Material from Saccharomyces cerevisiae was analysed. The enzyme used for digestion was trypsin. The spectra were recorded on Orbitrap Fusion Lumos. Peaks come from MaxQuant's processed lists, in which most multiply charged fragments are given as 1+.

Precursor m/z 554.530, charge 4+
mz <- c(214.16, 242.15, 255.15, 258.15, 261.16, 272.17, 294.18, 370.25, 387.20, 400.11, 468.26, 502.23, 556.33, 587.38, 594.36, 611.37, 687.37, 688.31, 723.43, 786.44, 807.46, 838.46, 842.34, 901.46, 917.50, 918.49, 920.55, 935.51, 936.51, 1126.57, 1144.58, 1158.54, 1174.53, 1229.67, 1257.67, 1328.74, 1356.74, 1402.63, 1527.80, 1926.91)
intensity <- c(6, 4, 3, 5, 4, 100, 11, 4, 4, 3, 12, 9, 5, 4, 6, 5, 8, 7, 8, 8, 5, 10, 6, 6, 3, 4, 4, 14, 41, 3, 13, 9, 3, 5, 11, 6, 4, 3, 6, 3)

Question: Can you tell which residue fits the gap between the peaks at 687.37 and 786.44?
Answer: Taking the difference yields 99.07, in agreement with valine (V), residue mass 99.07.

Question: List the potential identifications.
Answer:
* KLQWMVDKDLVGNWDDPR - near certain

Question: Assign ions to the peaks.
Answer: 214.16 -> int(LQ-CO), 242.15 -> int(LQ), 255.15 -> y(2)-NH3, 272.17 -> y(2), 370.25 -> b(3), 387.20 -> y(3), 502.23 -> y(4), 556.33 -> b(4), 687.37 -> b(5), 688.31 -> y(5), 786.44 -> b(6), 842.34 -> y(7)-NH3, 901.46 -> b(7), 1126.57 -> b(9)-H2O, 1144.58 -> b(9), 1229.67 -> a(10), 1257.67 -> b(10), 1328.74 -> a(11), 1356.74 -> b(11), 1527.80 -> b(13), 1926.91 -> b(16)-NH3

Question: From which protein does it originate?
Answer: Glutamate--tRNA ligase, cytoplasmic (GUS1, P46655), residues 442 to 459.

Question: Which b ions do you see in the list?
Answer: b3, b4, b5, b6, b7, b9, b10, b11 and b13.